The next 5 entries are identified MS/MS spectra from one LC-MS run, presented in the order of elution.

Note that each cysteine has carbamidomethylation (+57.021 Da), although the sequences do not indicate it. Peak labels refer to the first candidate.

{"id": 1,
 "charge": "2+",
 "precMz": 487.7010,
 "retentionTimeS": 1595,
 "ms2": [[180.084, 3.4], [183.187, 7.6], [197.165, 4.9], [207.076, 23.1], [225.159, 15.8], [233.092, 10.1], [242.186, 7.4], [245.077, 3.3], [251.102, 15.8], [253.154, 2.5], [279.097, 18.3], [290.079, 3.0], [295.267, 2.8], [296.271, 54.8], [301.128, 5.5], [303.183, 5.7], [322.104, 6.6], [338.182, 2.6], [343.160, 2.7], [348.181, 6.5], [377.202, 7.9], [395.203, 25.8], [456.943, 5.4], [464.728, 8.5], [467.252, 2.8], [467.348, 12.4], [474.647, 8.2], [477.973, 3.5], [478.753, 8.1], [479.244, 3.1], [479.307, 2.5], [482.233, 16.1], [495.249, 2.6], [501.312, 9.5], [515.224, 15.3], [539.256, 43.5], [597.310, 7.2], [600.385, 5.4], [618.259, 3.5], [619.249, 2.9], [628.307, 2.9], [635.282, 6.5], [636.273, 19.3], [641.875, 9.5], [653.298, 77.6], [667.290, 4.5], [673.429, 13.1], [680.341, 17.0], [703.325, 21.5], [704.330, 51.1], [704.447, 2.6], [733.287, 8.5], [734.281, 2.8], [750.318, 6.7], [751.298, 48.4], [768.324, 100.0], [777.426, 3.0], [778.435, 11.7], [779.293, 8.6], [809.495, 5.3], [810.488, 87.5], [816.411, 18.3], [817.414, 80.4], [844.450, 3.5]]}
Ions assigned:
- y2 +YR, 338.18
- y3 +G, 395.20
- y4 +S, 482.23
- y5 +G, 539.26
- y6 +N, 653.30
- y7 +D, 768.32
- b1 +(carb)-Y, 207.08
- b2 +D, 322.10
- y6-H2O, 635.28
- y6-NH3, 636.27
- y7-H2O, 750.32
- y7-NH3, 751.30
Rank 1: (carb)-YDNGSGYR (0.99)
Modified residues: carbamylation on the N-terminus
Formula: C40H55N13O16
Calculated monoisotopic mass: 973.3890 Da
Protein match: ATP-dependent RNA helicase A (DHX9, Q08211)

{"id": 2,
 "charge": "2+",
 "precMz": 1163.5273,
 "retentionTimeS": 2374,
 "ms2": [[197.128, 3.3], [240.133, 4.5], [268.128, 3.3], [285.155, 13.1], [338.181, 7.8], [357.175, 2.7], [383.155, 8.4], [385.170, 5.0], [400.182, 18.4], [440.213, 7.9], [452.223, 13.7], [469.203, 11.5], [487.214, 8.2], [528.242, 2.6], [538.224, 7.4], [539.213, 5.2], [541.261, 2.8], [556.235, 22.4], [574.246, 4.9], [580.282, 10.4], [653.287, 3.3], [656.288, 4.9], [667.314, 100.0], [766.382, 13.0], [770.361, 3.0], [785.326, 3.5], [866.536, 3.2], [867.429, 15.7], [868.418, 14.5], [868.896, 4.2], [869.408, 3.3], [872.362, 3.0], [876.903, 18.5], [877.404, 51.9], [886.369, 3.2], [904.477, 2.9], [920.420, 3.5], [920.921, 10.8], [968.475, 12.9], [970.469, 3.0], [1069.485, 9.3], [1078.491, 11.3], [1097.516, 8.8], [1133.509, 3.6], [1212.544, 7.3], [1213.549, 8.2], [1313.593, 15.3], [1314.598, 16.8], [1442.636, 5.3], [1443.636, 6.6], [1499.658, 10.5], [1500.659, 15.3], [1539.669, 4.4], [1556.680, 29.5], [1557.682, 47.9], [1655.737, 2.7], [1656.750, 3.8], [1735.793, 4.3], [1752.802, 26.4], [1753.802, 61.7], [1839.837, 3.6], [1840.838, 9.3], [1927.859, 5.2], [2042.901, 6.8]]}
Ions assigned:
- y2 +YR, 338.18
- y3 +N, 452.22
- y4 +Q, 580.28
- y5 +S, 667.31
- y6 +V, 766.38
- y7 +T, 867.43
- y8 +T, 968.48
- y9 +E, 1097.52
- y10 +D, 1212.54
- y11 +T, 1313.59
- y12 +E, 1442.64
- y13 +G, 1499.66
- y14 +G, 1556.68
- y15 +V, 1655.74
- y16 +P, 1752.80
- y16^2, 876.90
- y17 +S, 1839.84
- y17^2, 920.42
- b2 +(carb)-QI, 285.16
- b3 +D, 400.18
- b4 +S, 487.21
- b5 +S, 574.25
- b7 +PV, 770.36
- y20-NH3^2, 1069.49
- b2-NH3, 268.13
- b3-NH3, 383.16
- b4-H2O, 469.20
- b5-H2O, 556.24
- b6-H2O, 653.29
- PV internal, 197.13
- PVGGE internal, 440.21
- PVGGET internal, 541.26
- y10 isotope, 1213.55
- y11 isotope, 1314.60
- y12 isotope, 1443.64
- y13 isotope, 1500.66
- y14 isotope, 1557.68
- y15 isotope, 1656.75
Rank 1: (carb)-QIDSSPVGGETDETTVSQNYR (0.99)
Modified residues: carbamylation on the N-terminus
Formula: C94H148N28O41
Calculated monoisotopic mass: 2325.0357 Da
Protein match: Protein transport protein Sec16A (SEC16A, O15027)

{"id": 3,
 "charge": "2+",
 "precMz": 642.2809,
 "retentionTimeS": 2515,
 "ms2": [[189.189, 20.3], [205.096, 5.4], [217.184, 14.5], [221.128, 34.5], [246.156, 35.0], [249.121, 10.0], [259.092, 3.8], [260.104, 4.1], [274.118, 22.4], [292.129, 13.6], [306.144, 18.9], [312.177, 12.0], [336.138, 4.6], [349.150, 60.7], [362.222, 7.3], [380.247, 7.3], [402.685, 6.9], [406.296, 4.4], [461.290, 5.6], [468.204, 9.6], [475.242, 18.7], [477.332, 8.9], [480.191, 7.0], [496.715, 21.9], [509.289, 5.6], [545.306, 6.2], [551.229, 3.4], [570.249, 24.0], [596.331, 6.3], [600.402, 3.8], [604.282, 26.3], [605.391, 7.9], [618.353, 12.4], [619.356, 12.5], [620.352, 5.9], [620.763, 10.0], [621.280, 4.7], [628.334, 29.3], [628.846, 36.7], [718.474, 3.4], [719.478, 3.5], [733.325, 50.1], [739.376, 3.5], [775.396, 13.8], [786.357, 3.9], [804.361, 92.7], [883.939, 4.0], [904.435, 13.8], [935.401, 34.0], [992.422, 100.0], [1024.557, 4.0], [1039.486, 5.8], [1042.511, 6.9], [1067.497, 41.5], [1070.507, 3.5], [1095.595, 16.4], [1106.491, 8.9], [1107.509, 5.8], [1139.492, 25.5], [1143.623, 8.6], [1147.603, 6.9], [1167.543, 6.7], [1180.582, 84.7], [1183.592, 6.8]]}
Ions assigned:
- y2 +HR, 312.18
- y3 +Y, 475.24
- y4 +E, 604.28
- y5 +E, 733.33
- y6 +A, 804.36
- y6^2, 402.69
- y7 +M, 935.40
- y7^2, 468.20
- y8 +G, 992.42
- y8^2, 496.72
- y9 +F, 1139.49
- y9^2, 570.25
- b2 +(carb)-TF, 292.13
- b3 +G, 349.15
- b4 +M, 480.19
- b5 +A, 551.23
- y6-H2O, 786.36
- b2-H2O, 274.12
- FG internal, 205.10
- EE internal, 259.09
- GMA internal, 260.10
- FGM internal, 336.14
Rank 1: (carb)-TFGMAEEYHR (0.99)
Modified residues: carbamylation on the N-terminus
Formula: C55H78N16O18S
Calculated monoisotopic mass: 1282.5401 Da
Protein match: Nuclear pore complex protein Nup93 (NUP93, Q8N1F7)

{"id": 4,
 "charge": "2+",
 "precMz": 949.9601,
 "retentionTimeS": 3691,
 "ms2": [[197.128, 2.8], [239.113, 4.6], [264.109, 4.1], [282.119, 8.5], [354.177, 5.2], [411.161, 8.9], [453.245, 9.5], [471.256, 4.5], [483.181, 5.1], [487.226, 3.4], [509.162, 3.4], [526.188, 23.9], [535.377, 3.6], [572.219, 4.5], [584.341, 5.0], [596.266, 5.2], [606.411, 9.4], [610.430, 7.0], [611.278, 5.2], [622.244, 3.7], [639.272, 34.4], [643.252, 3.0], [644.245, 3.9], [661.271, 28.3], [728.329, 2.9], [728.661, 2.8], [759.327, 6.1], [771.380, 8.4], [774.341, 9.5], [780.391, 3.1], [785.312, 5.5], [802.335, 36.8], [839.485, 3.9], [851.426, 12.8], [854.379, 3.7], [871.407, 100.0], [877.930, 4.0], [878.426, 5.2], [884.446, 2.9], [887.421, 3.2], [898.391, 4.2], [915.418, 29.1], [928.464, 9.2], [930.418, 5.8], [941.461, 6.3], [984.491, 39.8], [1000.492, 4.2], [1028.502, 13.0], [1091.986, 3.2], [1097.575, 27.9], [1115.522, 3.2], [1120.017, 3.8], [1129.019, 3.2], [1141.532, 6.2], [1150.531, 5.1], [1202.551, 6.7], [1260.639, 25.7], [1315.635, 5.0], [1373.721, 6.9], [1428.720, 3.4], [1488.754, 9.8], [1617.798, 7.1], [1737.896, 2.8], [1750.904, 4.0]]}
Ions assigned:
- y5, 661.27
- y7 +PI, 871.41
- y8 +I, 984.49
- y9 +I, 1097.58
- y10 +Y, 1260.64
- y11 +L, 1373.72
- y12 +D, 1488.75
- y13 +E, 1617.80
- y14^2 +H, 877.93
- b2 +(carb)-TH, 282.12
- b3 +E, 411.16
- b4 +D, 526.19
- b5 +L, 639.27
- b6 +Y, 802.34
- b7 +I, 915.42
- b8 +I, 1028.50
- y5-NH3, 644.25
- y7-NH3, 854.38
- b2-H2O, 264.11
- a5, 611.28
- a6, 774.34
- a7, 887.42
- y14^2 isotope, 878.43
Rank 1: (carb)-THEDLYIIPIPNCDR (0.99)
Modified residues: carbamylation on the N-terminus
Formula: C82H127N23O27S
Calculated monoisotopic mass: 1897.8992 Da
Protein match: Insulin-like growth factor-binding protein 4 (IGFBP4, P22692)

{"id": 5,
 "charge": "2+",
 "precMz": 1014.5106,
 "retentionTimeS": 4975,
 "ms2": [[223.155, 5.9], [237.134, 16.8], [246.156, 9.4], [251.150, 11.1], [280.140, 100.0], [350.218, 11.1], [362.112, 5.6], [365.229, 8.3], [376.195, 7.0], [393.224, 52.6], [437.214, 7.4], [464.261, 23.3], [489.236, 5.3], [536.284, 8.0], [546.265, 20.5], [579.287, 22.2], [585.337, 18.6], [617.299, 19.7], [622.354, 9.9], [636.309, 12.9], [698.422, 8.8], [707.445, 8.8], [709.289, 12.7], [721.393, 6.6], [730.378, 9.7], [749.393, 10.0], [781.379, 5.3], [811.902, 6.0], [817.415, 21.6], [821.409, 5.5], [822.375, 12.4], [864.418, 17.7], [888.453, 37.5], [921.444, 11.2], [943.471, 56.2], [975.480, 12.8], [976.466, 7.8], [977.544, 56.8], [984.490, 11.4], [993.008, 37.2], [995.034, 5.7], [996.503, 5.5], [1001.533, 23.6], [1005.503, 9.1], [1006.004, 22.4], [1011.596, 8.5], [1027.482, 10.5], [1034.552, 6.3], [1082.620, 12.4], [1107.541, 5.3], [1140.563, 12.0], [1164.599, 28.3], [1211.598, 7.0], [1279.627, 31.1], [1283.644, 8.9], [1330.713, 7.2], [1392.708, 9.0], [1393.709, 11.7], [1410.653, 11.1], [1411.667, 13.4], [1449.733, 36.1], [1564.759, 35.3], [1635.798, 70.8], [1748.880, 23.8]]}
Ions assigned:
- y2 +AR, 246.16
- y5 +GGE, 489.24
- y6 +G, 546.27
- y7 +A, 617.30
- y8 +L, 730.38
- y9 +S, 817.42
- y10 +A, 888.45
- y11 +I, 1001.53
- y12 +Y, 1164.60
- y13 +D, 1279.63
- y14 +L, 1392.71
- y15 +G, 1449.73
- y16 +D, 1564.76
- y17 +A, 1635.80
- y18 +I, 1748.88
- y19^2 +H, 943.47
- b2 +(carb)-VH, 280.14
- b3 +I, 393.22
- b4 +A, 464.26
- b5 +D, 579.29
- b6 +G, 636.31
- b7 +L, 749.39
- b8 +D, 864.42
- b9 +Y, 1027.48
- b10 +I, 1140.56
- b11 +A, 1211.60
- b13-H2O, 1393.71
- a3, 365.23
- a7, 721.39
- parent-H2O^2, 1005.50
- parent-NH3^2, 1006.00
- HI-CO internal, 223.16
- HI internal, 251.15
- HIAD internal, 437.21
Rank 1: (carb)-VHIADGLDYIASLAGGGEAR (0.99)
Modified residues: carbamylation on the N-terminus
Formula: C87H138N26O30
Calculated monoisotopic mass: 2027.0072 Da
Protein match: eEF1A lysine and N-terminal methyltransferase (METTL13, Q8N6R0)

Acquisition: Sample: Homo sapiens. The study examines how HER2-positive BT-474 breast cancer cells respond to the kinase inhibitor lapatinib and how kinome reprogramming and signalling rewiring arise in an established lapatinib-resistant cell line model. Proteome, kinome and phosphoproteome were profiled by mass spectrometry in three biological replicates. Experimental condition: strain: BT-474; material: cultured breast cancer cells; extract: full proteome, hydrophilic strong anion exchange fractionation; fraction: 16. The digestion used trypsin. Acquired with HCD fragmentation.